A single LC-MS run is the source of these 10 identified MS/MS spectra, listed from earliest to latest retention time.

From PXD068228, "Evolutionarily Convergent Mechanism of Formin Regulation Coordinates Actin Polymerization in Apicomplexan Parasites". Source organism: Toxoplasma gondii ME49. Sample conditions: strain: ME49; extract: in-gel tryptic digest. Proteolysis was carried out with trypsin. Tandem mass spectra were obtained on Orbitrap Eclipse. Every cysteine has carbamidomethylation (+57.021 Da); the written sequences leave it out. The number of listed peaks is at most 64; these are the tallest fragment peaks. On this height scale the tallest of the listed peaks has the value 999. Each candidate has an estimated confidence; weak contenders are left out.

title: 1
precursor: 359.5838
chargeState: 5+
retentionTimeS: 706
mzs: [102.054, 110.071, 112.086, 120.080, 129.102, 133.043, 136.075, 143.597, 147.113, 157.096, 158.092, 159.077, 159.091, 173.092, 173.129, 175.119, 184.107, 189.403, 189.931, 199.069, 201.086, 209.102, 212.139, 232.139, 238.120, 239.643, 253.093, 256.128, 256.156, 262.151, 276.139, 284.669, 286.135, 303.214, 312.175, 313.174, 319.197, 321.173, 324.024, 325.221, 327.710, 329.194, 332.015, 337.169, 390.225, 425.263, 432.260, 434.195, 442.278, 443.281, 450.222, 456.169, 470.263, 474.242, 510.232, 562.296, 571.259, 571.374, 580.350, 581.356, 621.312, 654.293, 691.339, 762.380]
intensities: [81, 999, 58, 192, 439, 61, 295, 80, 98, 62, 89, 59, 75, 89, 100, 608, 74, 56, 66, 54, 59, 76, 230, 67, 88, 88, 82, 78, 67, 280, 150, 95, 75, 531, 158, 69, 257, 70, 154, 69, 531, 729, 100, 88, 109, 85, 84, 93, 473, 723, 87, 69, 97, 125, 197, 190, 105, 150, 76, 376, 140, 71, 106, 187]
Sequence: KGSLHDSGLHAEGSDKR - fairly high, 90%
Peak annotations:
m/z 102.054: imm. E
m/z 110.071: imm. H
m/z 112.086: imm. R-NH3
m/z 143.597: y2-NH3 2+
m/z 158.092: y1-NH3
m/z 175.119: y1
m/z 256.128: b3-NH3
m/z 262.151: b5 2+
m/z 303.214: y2
m/z 337.169: y6-H2O 2+
m/z 450.222: y8 2+
m/z 562.296: y5
m/z 691.339: y6
m/z 762.380: y7

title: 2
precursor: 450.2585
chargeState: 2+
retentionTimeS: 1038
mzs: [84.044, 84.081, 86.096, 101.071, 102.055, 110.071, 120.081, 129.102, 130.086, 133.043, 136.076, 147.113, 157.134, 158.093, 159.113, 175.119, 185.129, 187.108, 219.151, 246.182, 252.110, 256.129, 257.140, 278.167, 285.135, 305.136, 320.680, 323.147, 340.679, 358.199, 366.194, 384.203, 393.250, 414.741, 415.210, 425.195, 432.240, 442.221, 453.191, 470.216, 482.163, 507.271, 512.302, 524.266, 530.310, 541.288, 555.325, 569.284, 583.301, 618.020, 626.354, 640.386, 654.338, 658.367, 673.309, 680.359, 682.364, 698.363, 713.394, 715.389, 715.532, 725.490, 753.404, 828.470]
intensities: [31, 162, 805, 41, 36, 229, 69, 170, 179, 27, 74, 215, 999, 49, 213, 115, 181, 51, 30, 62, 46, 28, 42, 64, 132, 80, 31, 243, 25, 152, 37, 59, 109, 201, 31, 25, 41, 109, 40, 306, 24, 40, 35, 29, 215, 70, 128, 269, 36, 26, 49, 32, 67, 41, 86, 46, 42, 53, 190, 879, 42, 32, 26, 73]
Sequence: ALGQHFVK - high, 99%
Peak annotations:
m/z 84.044: imm. Q-NH3
m/z 84.081: imm. K-NH3
m/z 86.096: imm. L/I
m/z 101.071: imm. Q
m/z 110.071: imm. H
m/z 120.081: imm. F
m/z 129.102: y1-H2O
m/z 130.086: y1-NH3
m/z 147.113: y1
m/z 157.134: a2
m/z 185.129: b2
m/z 246.182: y2
m/z 257.140: HF-CO internal
m/z 285.135: HF internal
m/z 323.147: GQH internal
m/z 358.199: y6 2+
m/z 384.203: HFV internal
m/z 393.250: y3
m/z 414.741: y7 2+
m/z 470.216: GQHF internal
m/z 507.271: b5
m/z 512.302: y4-H2O
m/z 530.310: y4
m/z 654.338: b6
m/z 658.367: y5
m/z 698.363: y6-NH3
m/z 715.389: y6
m/z 753.404: b7
m/z 828.470: y7

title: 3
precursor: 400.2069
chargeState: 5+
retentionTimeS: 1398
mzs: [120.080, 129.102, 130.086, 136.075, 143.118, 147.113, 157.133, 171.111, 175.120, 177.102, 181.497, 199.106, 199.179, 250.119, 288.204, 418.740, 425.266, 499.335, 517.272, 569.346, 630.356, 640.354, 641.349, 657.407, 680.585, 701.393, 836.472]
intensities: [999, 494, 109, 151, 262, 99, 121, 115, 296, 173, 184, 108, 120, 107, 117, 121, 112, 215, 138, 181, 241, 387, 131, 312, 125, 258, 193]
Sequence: KNCAFGEKPEPVNTHLR - fairly high, 90%
Peak annotations:
m/z 120.080: imm. F
m/z 175.120: y1
m/z 288.204: y2
m/z 418.740: y7 2+
m/z 425.266: y3
m/z 640.354: y5
m/z 836.472: y7

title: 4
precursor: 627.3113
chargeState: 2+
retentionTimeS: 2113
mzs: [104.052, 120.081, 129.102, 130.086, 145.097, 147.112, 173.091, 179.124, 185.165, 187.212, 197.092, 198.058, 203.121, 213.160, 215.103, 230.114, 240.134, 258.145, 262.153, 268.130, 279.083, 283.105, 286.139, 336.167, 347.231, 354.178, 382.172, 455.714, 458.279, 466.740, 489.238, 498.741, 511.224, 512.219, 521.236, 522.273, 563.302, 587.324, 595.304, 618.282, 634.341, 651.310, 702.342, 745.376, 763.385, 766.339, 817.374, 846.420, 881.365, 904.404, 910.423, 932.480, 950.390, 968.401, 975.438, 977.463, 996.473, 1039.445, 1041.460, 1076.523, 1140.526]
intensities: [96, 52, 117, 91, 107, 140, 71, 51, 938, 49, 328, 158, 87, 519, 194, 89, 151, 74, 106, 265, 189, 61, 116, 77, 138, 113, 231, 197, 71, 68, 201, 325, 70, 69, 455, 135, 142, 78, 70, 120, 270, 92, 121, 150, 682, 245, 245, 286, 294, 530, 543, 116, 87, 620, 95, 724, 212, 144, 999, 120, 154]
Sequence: IVMM(ox)EATDTVK - high, 99%
Peak annotations:
m/z 104.052: imm. M
m/z 129.102: y1-H2O
m/z 130.086: y1-NH3
m/z 145.097: AT-CO internal
m/z 147.112: y1
m/z 173.091: AT internal
m/z 185.165: a2
m/z 213.160: b2
m/z 279.083: MM(ox) internal
m/z 347.231: y3
m/z 455.714: y8 2+
m/z 489.238: y9-CH4SO 2+
m/z 521.236: y9 2+
m/z 563.302: y5
m/z 634.341: y6
m/z 745.376: y7-H2O
m/z 763.385: y7
m/z 846.420: y8-CH4SO
m/z 910.423: y8
m/z 977.463: y9-CH4SO
m/z 1041.460: y9
m/z 1140.526: y10

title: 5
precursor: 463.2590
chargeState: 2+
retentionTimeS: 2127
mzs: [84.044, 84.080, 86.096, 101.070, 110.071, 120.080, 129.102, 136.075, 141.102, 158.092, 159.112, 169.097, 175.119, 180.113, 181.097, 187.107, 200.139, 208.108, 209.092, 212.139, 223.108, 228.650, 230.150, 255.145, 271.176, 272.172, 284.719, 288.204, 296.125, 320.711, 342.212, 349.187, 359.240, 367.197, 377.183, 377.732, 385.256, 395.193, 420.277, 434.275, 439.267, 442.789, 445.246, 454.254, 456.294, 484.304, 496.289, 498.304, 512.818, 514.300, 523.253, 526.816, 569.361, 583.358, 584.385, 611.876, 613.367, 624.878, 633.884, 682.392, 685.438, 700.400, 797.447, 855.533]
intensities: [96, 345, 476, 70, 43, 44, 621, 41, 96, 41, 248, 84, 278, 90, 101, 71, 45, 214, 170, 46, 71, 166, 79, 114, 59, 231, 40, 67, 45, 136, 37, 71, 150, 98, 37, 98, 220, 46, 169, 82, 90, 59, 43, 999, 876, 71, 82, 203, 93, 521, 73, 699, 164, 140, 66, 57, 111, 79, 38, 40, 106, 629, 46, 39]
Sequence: QPSVELPR - high, 99%
Peak annotations:
m/z 84.044: imm. E-H2O
m/z 86.096: imm. L/I
m/z 101.070: a1
m/z 158.092: y1-NH3
m/z 159.112: SV-CO internal
m/z 169.097: SV-H2O internal
m/z 175.119: y1
m/z 187.107: SV internal
m/z 208.108: b2-H2O
m/z 209.092: b2-NH3
m/z 255.145: y2-NH3
m/z 272.172: y2
m/z 296.125: b3-NH3
m/z 385.256: y3
m/z 395.193: b4-NH3
m/z 454.254: precursor-H2O 2+
m/z 496.289: y4-H2O
m/z 514.300: y4
m/z 523.253: b5-H2O
m/z 613.367: y5
m/z 682.392: y6-H2O
m/z 700.400: y6
m/z 797.447: y7

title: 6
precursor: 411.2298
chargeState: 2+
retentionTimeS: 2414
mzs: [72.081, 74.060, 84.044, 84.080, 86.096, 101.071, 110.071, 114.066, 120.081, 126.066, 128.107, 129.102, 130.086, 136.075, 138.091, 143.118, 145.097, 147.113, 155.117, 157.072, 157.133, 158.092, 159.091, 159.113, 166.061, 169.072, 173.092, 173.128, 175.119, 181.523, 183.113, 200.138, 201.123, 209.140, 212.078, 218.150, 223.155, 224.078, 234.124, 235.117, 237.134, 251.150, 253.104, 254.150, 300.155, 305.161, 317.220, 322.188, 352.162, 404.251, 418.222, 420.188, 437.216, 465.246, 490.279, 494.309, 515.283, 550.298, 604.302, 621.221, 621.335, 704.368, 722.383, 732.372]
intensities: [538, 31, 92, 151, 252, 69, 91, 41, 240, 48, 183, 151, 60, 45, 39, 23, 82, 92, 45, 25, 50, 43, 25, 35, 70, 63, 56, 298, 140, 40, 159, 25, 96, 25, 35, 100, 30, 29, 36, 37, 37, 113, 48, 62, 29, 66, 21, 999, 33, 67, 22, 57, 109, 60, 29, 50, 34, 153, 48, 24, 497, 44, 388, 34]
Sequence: VTALDFR - high, 99%
Peak annotations:
m/z 72.081: imm. V
m/z 74.060: imm. T
m/z 86.096: imm. L/I
m/z 120.081: imm. F
m/z 145.097: TA-CO internal
m/z 158.092: y1-NH3
m/z 173.092: TA internal
m/z 173.128: a2
m/z 175.119: y1
m/z 183.113: b2-H2O
m/z 201.123: b2
m/z 254.150: b3-H2O
m/z 300.155: ALD internal
m/z 305.161: y2-NH3
m/z 322.188: y2
m/z 420.188: y3-NH3
m/z 437.216: y3
m/z 550.298: y4
m/z 621.335: y5
m/z 704.368: y6-H2O
m/z 722.383: y6

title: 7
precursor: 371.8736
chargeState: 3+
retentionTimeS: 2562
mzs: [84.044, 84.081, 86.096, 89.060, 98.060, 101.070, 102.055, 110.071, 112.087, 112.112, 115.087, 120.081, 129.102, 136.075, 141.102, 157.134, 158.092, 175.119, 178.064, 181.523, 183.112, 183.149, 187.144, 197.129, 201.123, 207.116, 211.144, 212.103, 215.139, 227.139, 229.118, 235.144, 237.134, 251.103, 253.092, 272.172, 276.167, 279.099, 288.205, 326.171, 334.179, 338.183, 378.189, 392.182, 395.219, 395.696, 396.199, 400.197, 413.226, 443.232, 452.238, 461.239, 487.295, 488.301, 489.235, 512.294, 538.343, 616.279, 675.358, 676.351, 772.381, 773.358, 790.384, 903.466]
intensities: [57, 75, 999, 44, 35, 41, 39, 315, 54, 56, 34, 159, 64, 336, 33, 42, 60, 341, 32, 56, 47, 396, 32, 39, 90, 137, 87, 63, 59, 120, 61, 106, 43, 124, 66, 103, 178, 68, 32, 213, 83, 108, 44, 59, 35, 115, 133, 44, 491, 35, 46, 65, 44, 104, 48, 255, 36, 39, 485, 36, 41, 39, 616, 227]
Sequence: LPLDYVHTR - high, 99%
Peak annotations:
m/z 86.096: imm. L/I
m/z 110.071: imm. H
m/z 112.087: imm. R-NH3
m/z 136.075: imm. Y
m/z 158.092: y1-NH3
m/z 175.119: y1
m/z 183.149: a2
m/z 201.123: LD-CO internal
m/z 207.116: y3 2+
m/z 211.144: b2
m/z 229.118: LD internal
m/z 237.134: VH internal
m/z 251.103: DY-CO internal
m/z 276.167: y2
m/z 279.099: DY internal
m/z 326.171: PLD internal
m/z 334.179: y8 3+
m/z 338.183: y5 2+
m/z 392.182: LDY internal
m/z 395.219: y3-H2O
m/z 395.696: y6 2+
m/z 396.199: y3-NH3
m/z 400.197: YVH internal
m/z 413.226: y3
m/z 443.232: y7-H2O 2+
m/z 452.238: y7 2+
m/z 489.235: PLDY internal
m/z 512.294: y4
m/z 675.358: y5
m/z 772.381: y6-H2O
m/z 773.358: y6-NH3
m/z 790.384: y6
m/z 903.466: y7

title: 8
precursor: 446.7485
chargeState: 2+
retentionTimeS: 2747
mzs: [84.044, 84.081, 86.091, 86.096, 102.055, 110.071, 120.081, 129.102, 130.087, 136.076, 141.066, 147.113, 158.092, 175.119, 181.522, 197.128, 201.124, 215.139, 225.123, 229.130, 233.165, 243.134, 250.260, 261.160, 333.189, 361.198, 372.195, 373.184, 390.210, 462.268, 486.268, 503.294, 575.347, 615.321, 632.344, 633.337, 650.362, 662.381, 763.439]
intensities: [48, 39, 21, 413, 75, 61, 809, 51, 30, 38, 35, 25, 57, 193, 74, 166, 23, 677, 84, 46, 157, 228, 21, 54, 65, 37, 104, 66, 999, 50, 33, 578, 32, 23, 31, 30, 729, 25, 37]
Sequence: ELFLGSAR - high, 99%
Peak annotations:
m/z 84.044: imm. E-H2O
m/z 86.096: imm. L/I
m/z 102.055: a1
m/z 120.081: imm. F
m/z 158.092: y1-NH3
m/z 175.119: y1
m/z 215.139: a2
m/z 225.123: b2-H2O
m/z 229.130: y2-NH3
m/z 233.165: LF-CO internal
m/z 243.134: b2
m/z 261.160: LF internal
m/z 333.189: y3
m/z 372.195: b3-H2O
m/z 373.184: y4-NH3
m/z 486.268: y5-NH3
m/z 632.344: y6-H2O
m/z 633.337: y6-NH3
m/z 650.362: y6
m/z 763.439: y7

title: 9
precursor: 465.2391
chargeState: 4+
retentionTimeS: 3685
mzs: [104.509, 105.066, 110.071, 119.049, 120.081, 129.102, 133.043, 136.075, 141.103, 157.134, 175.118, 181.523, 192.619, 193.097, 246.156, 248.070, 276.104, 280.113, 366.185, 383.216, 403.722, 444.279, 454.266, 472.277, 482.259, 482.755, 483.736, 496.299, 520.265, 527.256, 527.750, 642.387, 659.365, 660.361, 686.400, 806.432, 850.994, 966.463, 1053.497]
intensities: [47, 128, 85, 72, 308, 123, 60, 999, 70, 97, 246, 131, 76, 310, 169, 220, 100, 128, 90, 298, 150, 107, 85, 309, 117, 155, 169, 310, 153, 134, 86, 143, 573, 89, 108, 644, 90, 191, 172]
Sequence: KITELGYSCFYIHAR - high, 99%
Peak annotations:
m/z 110.071: imm. H
m/z 120.081: imm. F
m/z 133.043: imm. C(cam)
m/z 136.075: imm. Y
m/z 175.118: y1
m/z 246.156: y2
m/z 248.070: SC internal
m/z 366.185: y3-NH3
m/z 383.216: y3
m/z 403.722: y6 2+
m/z 444.279: a4
m/z 454.266: b4-H2O
m/z 472.277: b4
m/z 483.736: y7 2+
m/z 496.299: y4
m/z 527.256: y8 2+
m/z 642.387: b6
m/z 659.365: y5
m/z 806.432: y6
m/z 966.463: y7
m/z 1053.497: y8

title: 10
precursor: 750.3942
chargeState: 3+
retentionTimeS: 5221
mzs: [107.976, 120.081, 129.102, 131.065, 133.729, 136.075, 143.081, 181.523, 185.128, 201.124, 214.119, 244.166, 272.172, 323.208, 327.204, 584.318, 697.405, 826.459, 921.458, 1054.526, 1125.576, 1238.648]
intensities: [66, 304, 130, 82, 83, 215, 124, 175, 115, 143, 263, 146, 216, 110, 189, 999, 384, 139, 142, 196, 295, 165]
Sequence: AAALLSPNCLLANNELPSQPR - fairly high, 90%
Peak annotations:
m/z 143.081: b2
m/z 185.128: AL internal
m/z 201.124: LS internal
m/z 214.119: b3
m/z 272.172: y2
m/z 327.204: b4
m/z 584.318: y5
m/z 697.405: y6
m/z 1054.526: y9
m/z 1125.576: y10
m/z 1238.648: y11